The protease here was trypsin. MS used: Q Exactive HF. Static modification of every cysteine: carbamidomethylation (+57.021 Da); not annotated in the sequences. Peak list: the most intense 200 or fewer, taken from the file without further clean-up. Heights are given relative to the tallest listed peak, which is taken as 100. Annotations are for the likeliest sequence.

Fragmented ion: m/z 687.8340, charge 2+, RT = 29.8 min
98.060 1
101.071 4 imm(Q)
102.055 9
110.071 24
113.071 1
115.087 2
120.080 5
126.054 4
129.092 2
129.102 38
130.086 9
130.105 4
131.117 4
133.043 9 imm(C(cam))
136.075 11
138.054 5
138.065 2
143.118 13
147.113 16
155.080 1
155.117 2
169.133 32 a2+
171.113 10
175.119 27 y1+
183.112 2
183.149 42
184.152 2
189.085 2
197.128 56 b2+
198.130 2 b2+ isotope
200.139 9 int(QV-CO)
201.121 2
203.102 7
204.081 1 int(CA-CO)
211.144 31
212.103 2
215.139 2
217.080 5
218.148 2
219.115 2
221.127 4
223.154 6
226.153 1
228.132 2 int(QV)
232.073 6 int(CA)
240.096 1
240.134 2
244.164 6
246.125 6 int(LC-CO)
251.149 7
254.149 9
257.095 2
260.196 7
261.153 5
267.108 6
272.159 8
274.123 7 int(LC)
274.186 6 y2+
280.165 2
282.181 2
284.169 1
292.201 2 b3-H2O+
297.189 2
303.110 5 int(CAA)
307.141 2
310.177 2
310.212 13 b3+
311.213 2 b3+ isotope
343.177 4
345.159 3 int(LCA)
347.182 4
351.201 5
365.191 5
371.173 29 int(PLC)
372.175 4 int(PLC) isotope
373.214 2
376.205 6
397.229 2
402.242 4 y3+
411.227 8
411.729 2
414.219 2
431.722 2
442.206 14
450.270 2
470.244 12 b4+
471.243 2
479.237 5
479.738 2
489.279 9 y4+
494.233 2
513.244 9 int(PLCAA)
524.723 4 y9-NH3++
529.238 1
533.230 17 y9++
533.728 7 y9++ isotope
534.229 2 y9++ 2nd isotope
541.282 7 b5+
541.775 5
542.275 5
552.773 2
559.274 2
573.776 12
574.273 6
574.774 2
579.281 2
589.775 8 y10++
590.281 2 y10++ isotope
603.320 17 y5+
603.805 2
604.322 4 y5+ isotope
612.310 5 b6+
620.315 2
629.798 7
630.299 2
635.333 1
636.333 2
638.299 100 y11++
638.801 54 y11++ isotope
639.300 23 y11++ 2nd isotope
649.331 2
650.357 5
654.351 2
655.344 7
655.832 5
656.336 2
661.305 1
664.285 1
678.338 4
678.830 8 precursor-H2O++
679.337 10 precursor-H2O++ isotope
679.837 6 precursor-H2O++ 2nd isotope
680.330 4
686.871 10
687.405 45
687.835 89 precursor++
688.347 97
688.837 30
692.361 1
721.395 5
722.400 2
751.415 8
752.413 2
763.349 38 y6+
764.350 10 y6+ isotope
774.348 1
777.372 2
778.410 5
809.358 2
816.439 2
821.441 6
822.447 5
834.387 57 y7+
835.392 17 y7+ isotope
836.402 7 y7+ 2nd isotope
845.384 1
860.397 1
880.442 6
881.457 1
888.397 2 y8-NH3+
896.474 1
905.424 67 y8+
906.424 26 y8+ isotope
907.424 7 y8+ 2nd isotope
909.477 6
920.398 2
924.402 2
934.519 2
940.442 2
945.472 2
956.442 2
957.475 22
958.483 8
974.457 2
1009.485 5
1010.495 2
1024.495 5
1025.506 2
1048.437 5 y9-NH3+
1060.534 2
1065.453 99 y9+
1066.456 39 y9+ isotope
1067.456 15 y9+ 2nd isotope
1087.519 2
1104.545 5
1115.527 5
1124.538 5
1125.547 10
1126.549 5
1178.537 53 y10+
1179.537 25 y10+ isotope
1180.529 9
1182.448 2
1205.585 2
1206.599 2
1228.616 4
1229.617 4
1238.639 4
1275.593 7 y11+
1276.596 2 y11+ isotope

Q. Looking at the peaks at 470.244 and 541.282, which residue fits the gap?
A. A residue mass of 71.037, that of alanine (A), matches the observed gap of 71.038.

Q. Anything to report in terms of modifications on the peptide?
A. Negative.

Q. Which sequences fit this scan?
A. VPLCAACNSQVR
Conf.: confident, 99%
Alternative assignments: -
Another precursor seems to contribute: LPAKENPAITDSTASYKPR, 3+, precursor 687.03. Ions: 211.14: b2+; 282.18: b3+; 650.36: y5+; 721.40: y6+; 822.45: y7+; 909.48: y8+; 1125.55: y10+; 1238.64: y11+